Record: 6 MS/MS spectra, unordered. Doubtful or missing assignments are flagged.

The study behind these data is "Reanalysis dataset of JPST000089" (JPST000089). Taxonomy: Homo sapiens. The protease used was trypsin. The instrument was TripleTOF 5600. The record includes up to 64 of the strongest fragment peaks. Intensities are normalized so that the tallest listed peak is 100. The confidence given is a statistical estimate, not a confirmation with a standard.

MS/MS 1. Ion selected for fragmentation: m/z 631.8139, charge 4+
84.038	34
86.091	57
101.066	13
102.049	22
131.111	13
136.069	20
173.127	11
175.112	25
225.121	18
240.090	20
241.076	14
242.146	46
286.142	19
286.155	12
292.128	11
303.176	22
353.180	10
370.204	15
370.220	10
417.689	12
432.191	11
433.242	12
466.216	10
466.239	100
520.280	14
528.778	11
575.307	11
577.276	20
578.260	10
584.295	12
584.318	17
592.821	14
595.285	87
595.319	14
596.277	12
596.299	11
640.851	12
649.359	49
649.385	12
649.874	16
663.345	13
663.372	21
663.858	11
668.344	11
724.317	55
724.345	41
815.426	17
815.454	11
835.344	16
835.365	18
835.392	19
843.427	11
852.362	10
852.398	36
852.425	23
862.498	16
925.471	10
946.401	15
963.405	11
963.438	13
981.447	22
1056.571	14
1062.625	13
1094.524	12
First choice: unassigned

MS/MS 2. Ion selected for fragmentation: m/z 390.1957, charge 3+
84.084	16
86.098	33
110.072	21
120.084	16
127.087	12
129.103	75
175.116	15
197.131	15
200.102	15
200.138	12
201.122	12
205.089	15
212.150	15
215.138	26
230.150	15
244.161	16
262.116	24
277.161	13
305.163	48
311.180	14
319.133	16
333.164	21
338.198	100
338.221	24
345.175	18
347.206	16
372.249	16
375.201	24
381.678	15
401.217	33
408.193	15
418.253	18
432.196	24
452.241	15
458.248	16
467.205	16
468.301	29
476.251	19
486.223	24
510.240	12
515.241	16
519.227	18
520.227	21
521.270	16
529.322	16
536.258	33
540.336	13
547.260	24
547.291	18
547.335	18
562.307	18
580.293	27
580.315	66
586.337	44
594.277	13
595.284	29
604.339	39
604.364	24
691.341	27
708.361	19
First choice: not identified

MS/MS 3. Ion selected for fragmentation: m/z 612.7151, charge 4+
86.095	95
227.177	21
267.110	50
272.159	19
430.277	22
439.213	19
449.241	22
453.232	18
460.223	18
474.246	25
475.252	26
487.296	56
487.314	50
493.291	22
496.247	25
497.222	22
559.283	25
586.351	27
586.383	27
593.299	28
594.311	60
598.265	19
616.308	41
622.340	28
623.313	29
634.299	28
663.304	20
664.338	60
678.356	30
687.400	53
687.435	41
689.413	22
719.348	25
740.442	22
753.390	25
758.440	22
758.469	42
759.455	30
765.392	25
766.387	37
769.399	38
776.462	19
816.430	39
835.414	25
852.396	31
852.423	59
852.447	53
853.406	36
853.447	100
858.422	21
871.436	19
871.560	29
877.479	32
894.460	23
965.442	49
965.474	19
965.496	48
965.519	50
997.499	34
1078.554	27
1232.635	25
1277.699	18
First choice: no reliable match

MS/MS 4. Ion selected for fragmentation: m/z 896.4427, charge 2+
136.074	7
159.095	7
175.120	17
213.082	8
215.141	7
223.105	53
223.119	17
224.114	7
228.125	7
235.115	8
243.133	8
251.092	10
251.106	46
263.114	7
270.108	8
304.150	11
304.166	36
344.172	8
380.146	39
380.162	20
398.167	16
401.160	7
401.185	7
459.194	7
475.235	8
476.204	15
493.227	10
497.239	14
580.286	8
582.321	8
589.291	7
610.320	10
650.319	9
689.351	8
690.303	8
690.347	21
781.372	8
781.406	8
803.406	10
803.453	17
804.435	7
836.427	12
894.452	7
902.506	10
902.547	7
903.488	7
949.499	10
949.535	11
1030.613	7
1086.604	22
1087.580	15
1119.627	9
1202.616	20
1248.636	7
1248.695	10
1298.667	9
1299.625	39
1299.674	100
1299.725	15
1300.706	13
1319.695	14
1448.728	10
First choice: no peptide assigned

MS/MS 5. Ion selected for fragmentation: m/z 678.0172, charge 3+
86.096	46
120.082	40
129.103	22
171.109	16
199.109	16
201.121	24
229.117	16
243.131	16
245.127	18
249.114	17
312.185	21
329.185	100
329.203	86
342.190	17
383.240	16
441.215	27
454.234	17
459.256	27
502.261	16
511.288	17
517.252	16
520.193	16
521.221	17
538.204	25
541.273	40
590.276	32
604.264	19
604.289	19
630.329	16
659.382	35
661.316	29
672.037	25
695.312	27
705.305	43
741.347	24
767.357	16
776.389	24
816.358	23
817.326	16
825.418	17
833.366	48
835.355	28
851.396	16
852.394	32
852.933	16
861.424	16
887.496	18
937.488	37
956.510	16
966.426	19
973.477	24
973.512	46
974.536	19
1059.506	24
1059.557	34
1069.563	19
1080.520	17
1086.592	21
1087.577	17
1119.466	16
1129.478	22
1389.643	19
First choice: SATVTRLEDLLQDAQDEK
Conf.: fairly high
Other possibilities: none
Peak assignments:
86.096	46	imm. L/I
120.082	40	n/a
129.103	22	y1-H2O
171.109	16	n/a
199.109	16	n/a
201.121	24	n/a
229.117	16	n/a
243.131	16	n/a
245.127	18	n/a
249.114	17	n/a
312.185	21	n/a
329.185	100	n/a
329.203	86	n/a
342.190	17	n/a
383.240	16	n/a
441.215	27	n/a
454.234	17	n/a
459.256	27	n/a
502.261	16	n/a
511.288	17	n/a
517.252	16	n/a
520.193	16	n/a
521.221	17	n/a
538.204	25	n/a
541.273	40	n/a
590.276	32	y5
604.264	19	n/a
604.289	19	n/a
630.329	16	n/a
659.382	35	n/a
661.316	29	n/a
672.037	25	n/a
695.312	27	n/a
705.305	43	y6
741.347	24	n/a
767.357	16	n/a
776.389	24	n/a
816.358	23	y7-NH3
817.326	16	n/a
825.418	17	n/a
833.366	48	y7
835.355	28	n/a
851.396	16	n/a
852.394	32	n/a
852.933	16	n/a
861.424	16	n/a
887.496	18	n/a
937.488	37	y16++
956.510	16	n/a
966.426	19	n/a
973.477	24	n/a
973.512	46	b9
974.536	19	n/a
1059.506	24	n/a
1059.557	34	y9
1069.563	19	b10-NH3
1080.520	17	n/a
1086.592	21	b10
1087.577	17	n/a
1119.466	16	n/a
1129.478	22	n/a
1389.643	19	n/a

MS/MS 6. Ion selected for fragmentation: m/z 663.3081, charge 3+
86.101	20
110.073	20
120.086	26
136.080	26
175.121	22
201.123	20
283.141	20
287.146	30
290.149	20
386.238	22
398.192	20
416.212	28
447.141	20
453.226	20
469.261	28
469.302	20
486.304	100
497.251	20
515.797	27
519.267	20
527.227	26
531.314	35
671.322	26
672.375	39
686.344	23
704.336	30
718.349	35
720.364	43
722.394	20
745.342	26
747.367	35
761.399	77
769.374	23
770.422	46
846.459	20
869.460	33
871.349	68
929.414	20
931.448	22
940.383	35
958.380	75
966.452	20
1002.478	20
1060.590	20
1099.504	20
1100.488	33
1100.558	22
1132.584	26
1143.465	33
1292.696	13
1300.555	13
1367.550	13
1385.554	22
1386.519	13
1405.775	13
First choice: no reliable match